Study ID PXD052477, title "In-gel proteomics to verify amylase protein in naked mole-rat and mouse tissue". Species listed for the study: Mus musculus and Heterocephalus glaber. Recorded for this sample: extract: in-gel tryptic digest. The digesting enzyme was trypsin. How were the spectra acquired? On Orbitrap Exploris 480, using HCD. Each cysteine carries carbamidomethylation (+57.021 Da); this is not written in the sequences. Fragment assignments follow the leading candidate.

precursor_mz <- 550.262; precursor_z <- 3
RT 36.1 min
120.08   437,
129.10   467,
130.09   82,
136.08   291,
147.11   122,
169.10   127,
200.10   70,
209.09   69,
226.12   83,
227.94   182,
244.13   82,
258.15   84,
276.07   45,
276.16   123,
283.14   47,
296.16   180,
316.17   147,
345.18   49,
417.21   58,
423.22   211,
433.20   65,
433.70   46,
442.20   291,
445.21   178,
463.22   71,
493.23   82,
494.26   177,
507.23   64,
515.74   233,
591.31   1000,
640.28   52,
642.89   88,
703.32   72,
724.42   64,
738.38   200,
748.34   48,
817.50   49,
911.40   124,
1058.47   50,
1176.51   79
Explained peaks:
147.11 → y(1)
276.16 → y(2)
423.22 → y(3)
494.26 → y(4)
591.31 → y(5)
296.16 → y(5)^2
738.38 → y(6)
1176.51 → y(9)
703.32 → y(11)^2
244.13 → b(2)
345.18 → b(3)
748.34 → b(6)
911.40 → b(7)
1058.47 → b(8)
129.10 → y(1)-H2O
130.09 → y(1)-NH3
258.15 → y(2)-H2O
226.12 → b(2)-H2O
169.10 → int(PA)
276.07 → int(N(+0.98)C)
316.17 → int(FPA)
445.21 → int(PAFE)
120.08 → imm(F)
136.08 → imm(Y)
Likeliest peptide: DKTKN(+0.98)CYFPAFEK
Probability: 99%
Chemical formula: C75H109N17O23S; Calculated mass: 1647.7603 Da; Explained intensity: 74%; Bond coverage: 10 of 12; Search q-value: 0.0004; Neutral mass: 1647.764 Da; Order not shown by the fragments: D1-K2, N5-C6